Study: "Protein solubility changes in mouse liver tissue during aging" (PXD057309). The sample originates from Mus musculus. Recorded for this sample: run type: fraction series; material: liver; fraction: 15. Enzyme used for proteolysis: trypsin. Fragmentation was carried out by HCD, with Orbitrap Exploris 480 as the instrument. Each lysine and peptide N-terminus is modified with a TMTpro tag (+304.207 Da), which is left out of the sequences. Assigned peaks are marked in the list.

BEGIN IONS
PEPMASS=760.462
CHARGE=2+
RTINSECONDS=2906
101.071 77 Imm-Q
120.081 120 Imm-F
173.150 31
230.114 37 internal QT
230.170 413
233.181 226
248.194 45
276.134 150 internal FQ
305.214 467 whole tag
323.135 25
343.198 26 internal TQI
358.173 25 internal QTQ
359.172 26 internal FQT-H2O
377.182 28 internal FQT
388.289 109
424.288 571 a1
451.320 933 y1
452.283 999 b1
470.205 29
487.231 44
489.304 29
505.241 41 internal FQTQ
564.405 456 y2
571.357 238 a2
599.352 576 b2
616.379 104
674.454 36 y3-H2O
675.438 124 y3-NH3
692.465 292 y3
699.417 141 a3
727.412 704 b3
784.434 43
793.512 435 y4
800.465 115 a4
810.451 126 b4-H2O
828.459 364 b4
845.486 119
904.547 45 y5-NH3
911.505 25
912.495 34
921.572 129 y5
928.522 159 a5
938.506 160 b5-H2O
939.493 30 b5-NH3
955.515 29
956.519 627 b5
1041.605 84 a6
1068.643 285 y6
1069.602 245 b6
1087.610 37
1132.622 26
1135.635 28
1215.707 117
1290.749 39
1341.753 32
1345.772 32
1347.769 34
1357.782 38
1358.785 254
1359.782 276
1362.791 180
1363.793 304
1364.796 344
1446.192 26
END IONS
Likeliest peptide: FFQTQIK - 99%
Elemental formula: C60[13C]14H116N12[15N]4O17; Share of listed intensity explained: 74%; Bond coverage: 6 of 6; Observed mass: 1518.909 Da